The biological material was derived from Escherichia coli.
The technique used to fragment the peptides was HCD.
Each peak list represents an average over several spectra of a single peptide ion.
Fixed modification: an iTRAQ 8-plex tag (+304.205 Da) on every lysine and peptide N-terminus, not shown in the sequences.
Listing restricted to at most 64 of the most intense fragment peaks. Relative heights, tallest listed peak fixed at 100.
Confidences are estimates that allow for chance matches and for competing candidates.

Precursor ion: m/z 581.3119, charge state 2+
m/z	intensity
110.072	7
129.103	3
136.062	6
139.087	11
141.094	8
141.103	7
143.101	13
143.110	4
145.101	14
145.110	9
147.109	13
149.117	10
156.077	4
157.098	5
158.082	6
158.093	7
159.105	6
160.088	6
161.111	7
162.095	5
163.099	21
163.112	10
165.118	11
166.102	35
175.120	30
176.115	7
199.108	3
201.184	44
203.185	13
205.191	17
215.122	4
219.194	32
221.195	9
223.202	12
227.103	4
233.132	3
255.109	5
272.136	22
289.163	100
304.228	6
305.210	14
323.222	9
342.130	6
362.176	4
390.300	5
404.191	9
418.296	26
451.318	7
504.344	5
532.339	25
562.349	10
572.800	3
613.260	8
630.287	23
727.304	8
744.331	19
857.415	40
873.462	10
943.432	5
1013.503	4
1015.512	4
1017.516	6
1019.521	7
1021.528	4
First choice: LNPEDNR
Confidence in the match: 0.99
Mods: only the fixed ones
Formula: C41[13C]7H80N15[15N]O17
Share of listed intensity explained: 40%
Bonds covered: 5 of 6
Source protein: Formate dehydrogenase-O iron-sulfur subunit (fdoH, P0AAJ5)
Location: 150-156
Stretches of unproven order: P3-E4
Annotation:
  158.093 y1-NH3
  175.120 y1
  272.136 y2-NH3
  289.163 y2
  305.210 tag ion
  342.130 internal-PED
  390.300 a1
  404.191 y3
  418.296 b1
  504.344 a2
  532.339 b2
  572.800 precursor-NH3^2+
  613.260 y5-NH3
  630.287 y5
  727.304 y6-NH3
  744.331 y6
  873.462 b5